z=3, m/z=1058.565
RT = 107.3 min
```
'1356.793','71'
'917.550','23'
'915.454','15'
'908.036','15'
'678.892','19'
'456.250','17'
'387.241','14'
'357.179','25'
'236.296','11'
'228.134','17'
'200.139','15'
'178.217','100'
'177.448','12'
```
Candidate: NLEVLNFFNNQIEELPTQISSLQK[GG]LK
Assignment confidence: 55%
Lower-ranked matches: another sequence or form (confidence 45%)
Neutral mass: 3172.673 Da
Peaks accounted for: 200.139 = a2, 228.134 = b2, 357.179 = b3, 456.250 = b4, 678.892 = y11^2+, 917.550 = y7, 1356.793 = y11

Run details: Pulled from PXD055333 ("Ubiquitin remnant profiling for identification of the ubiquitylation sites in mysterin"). Sample source (organism): Homo sapiens. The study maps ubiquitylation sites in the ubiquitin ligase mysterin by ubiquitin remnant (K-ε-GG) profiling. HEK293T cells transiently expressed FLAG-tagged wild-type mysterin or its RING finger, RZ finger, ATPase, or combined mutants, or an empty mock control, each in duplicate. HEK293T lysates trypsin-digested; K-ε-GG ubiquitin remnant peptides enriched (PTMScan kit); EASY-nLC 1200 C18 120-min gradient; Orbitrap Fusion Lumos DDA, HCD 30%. Conditions of this sample: strain: HEK293T; material: cells; genotype: mysterin RING finger and RZ finger mutant (H4014N/H4509A) overexpression; extract: K-ε-GG ubiquitin remnant peptide enrichment. The protein sample was treated with trypsin for digestion. MS2 spectra: HCD, acquired on Orbitrap Fusion Lumos.